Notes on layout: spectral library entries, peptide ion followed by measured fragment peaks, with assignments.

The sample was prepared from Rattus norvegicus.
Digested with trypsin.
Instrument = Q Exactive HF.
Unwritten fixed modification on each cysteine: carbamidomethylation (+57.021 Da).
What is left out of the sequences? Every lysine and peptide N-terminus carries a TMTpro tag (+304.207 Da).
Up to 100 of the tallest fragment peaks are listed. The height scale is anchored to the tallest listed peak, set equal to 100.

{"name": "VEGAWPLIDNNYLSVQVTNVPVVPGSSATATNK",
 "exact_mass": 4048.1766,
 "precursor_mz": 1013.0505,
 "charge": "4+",
 "productMz": [110.071,120.081,136.076,138.055,145.050,155.082,159.092,163.060,168.066,169.134,175.119,183.149,186.076,197.128,200.139,204.087,211.144,214.119,216.098,228.134,230.077,230.170,233.180,242.114,296.197,297.157,305.215,311.135,315.166,324.228,329.146,344.120,348.257,353.177,376.288,382.173,388.290,392.158,400.183,404.283,418.299,439.255,443.225,451.320,480.242,483.220,501.231,507.184,525.265,533.326,546.359,549.828,553.296,554.257,565.363,590.347,620.269,624.330,633.390,650.314,661.385,666.411,667.342,728.396,737.449,789.487,803.474,813.378,815.458,819.470,827.461,830.404,838.496,847.463,909.534,917.545,944.517,996.565,1029.621,1057.601,1077.536,1083.579,1083.602,1140.619,1158.691,1170.685,1202.645,1219.656,1237.672,1285.718,1336.742,1398.768,1399.739,1496.771,1513.797,1532.861,1632.833,1676.861,1841.939,1961.945],
 "RelativeIntensity": [2,3,5,18,3,4,8,4,7,11,2,7,5,17,2,31,6,2,5,5,2,4,2,4,9,3,8,3,8,3,2,2,3,2,2,3,6,2,3,9,4,6,2,15,2,4,2,4,6,6,2,3,3,2,15,7,3,2,6,5,47,26,5,5,14,2,4,3,4,25,4,6,14,100,6,5,11,4,7,28,3,3,2,3,3,19,3,17,59,8,6,4,2,3,15,10,2,19,3,4],
 "ion": ["","","imm Y","","","internal PG","imm W","","","internal VP-CO","","internal PL-CO","","internal VP","internal VQ-CO","","internal PL","internal NV","internal TN","internal VQ","internal DN","","","internal PGS","internal VPV","internal SVQ-H2O","whole tag","","internal SVQ","internal PLI","internal PGSS","internal DNN","","","a1","","","internal NNY","internal PGSSA","b1","","internal PLID","internal QVTN","y1","","","internal PGSSAT","internal DNNY","","b2","","","internal PLIDN","","y2","b3","","","a4","","b4","y3","internal PLIDNN","","y4","","","","","a5","","","y5","b5","y6","","b6","y7","","b7","","","y8","y9","","b8","","y10-H2O","y10","b9","y11","","","","b11","y13","","b12","",""]}
Estimated confidence: secure, 99%

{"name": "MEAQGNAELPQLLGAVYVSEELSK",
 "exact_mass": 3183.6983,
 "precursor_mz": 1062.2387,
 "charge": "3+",
 "productMz": [110.071,115.087,120.081,121.028,136.076,138.055,144.066,150.055,151.039,167.034,168.066,169.134,175.119,179.034,186.076,197.045,198.124,204.087,214.071,215.056,226.119,230.170,232.082,232.177,233.181,256.082,274.092,292.103,305.215,311.208,323.225,339.203,348.257,355.125,366.140,388.288,418.299,424.291,436.254,450.318,451.320,452.287,509.308,519.344,538.352,550.389,559.759,565.299,580.343,598.387,633.391,636.335,646.438,647.441,651.437,657.236,679.415,760.526,761.445,764.392,780.409,780.479,821.417,875.552,876.455,878.965,909.521,935.458,946.482,964.501,996.553,1003.611,1006.495,1065.582,1095.624,1132.654,1135.538,1196.619,1220.629,1231.600,1231.720,1248.622,1258.687,1316.652,1357.753,1400.707,1428.791,1473.730,1485.815,1487.741,1568.808,1586.816,1705.837,1804.914,1963.007,2123.136,2717.457,2733.477,2919.541,2936.562],
 "RelativeIntensity": [2,2,4,6,5,100,8,2,1,6,41,2,2,3,24,4,1,89,3,2,12,3,1,1,2,3,30,10,5,2,2,11,2,2,42,2,3,2,2,2,30,4,2,2,13,2,2,2,3,3,1,3,2,58,8,2,2,7,1,5,1,6,2,3,2,1,5,6,2,1,13,2,14,2,7,3,30,5,2,3,1,61,11,1,4,3,1,2,5,2,2,12,3,2,2,28,2,4,1,6],
 "ion": ["","","","","imm Y","","","","","","","","","","","","","","","","","","","","","","","","whole tag","","","internal LPQ","","","","","","","b1","","y1","internal LPQL","internal PQLLG","","y2","","","b2","internal PQLLGA","","","b3","","","y3","","","","","b4","","y4","b5","","","","y5","b6","","","y6","","b7","","y7","","b8","","a9","b9-NH3","","b9","y8","","y9","","y10","b11","y11","","b12-H2O","b12","","","","","","","",""]}
Estimated confidence: secure, 99%

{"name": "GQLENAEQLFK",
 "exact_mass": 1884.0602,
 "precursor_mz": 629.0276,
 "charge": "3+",
 "productMz": [110.071,120.081,136.076,141.066,147.076,158.092,169.061,173.092,186.087,196.144,197.128,201.087,214.155,224.139,226.082,230.170,232.177,233.165,233.180,240.098,242.150,243.134,244.093,245.651,252.098,258.108,297.120,298.103,305.214,315.130,323.225,329.145,348.257,353.182,357.177,362.236,379.262,381.141,388.288,392.739,399.151,404.284,436.254,450.250,450.317,451.320,458.753,489.292,490.295,541.342,558.357,575.384,586.352,588.379,597.386,598.388,602.376,603.379,654.426,704.426,710.470,711.473,715.392,723.416,731.419,732.421,749.447,801.442,818.468,821.521,822.505,828.454,829.437,839.531,845.461,846.464,889.506,899.490,913.516,916.500,917.501,923.592,933.537,950.565,968.573,996.552,1001.521,1014.562,1018.549,1026.560,1029.516,1046.544,1063.571,1157.576,1170.584,1174.602,1254.622,1271.631,1287.687,1351.808],
 "RelativeIntensity": [6,17,1,2,1,4,1,3,7,2,3,8,4,1,6,6,2,2,4,9,2,3,7,2,4,5,2,3,7,5,3,3,1,1,3,6,1,2,4,1,2,2,2,2,3,57,2,3,53,4,4,8,6,1,5,100,3,65,2,6,2,32,1,3,3,73,2,3,4,6,11,1,2,12,2,46,5,2,2,1,69,5,2,1,3,4,2,2,4,1,6,30,2,3,3,8,2,2,4,3],
 "ion": ["","imm F","","","","internal NA-CO","","internal AE-CO","internal NA","","","internal AE","internal QL-CO","","internal EN-H2O","","","","","internal EQ-H2O","internal QL","internal LE","internal EN","","","internal EQ","internal ENA-H2O","","whole tag","internal ENA","","internal AEQ","","","internal LEN","b1","","","","","","","","","","y1","","","b2","","","a3","b3-NH3","","","y2","","b3","","a4","","y3","b4-NH3","","","b4","","","a5","y4-H2O","y4-NH3","b5-H2O","b5-NH3","y4","","b5","a6","b6-H2O","","","b6","","","y5-H2O","y5","","","","a7","","b7-NH3","b7","","b8-NH3","","b8","","","b9",""]}
Estimated confidence: secure, 99%

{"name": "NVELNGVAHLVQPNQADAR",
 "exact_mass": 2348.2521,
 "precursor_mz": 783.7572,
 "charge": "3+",
 "productMz": [110.071,120.081,136.076,172.071,175.119,181.108,209.103,223.155,226.118,228.134,229.129,230.170,233.180,246.156,251.150,305.214,322.187,323.225,332.208,340.163,348.256,350.219,361.183,388.288,392.238,418.298,419.257,434.257,451.320,452.283,478.277,518.326,522.357,526.226,531.383,547.340,548.374,588.379,646.409,647.368,647.413,659.442,674.322,754.347,756.476,760.452,771.374,788.485,864.446,874.495,881.421,882.407,899.433,931.517,951.550,981.478,985.565,993.484,998.501,1002.591,1003.495,1013.559,1023.609,1030.586,1084.600,1101.623,1111.586,1115.528,1210.687,1221.656,1231.620,1238.681,1248.645,1294.713,1302.663,1319.682,1323.771,1329.769,1351.766,1406.672,1410.686,1418.756,1422.839,1450.834,1467.863,1475.771,1548.819,1578.891,1589.815,1702.897,1964.089,2096.133,2104.116,2171.095,2176.109,2188.112,2193.137,2332.243,2345.198,2349.251],
 "RelativeIntensity": [100,11,15,3,11,7,8,7,3,5,3,10,4,49,9,10,6,16,3,4,3,4,3,4,3,4,8,8,18,9,4,11,9,5,3,8,12,4,9,39,10,4,4,7,6,26,83,10,3,19,6,17,42,81,3,4,4,4,98,12,3,3,3,46,6,86,61,4,22,3,5,51,38,3,3,29,10,5,27,5,10,4,3,20,3,7,6,14,6,4,4,3,4,5,4,13,13,7,3,33],
 "ion": ["imm H","","","internal NG","y1","internal AH-CO","internal AH","internal HL-CO","internal QP","internal LN","y2-NH3","","","y2","internal HL","whole tag","internal AHL","","","internal QPN","","internal HLV","y3","","","","b1","","","","internal HLVQ","b2","","internal PNQAD","","","","","","b3","","","y6","y7-NH3","","b4","y7","","","b5","y8-H2O","y8-NH3","y8","b6","","y9-NH3","","","y9","a7","","b7-NH3","","b7","b8-NH3","b8","y10","","a9","b9-NH3","y11-NH3","b9","y11","","y12-NH3","y12","a10","","b10","","","y13","a11","b11","","y14","","b12","y15","y16","","","b17","","","","","","","parent"]}
Estimated confidence: secure, 99%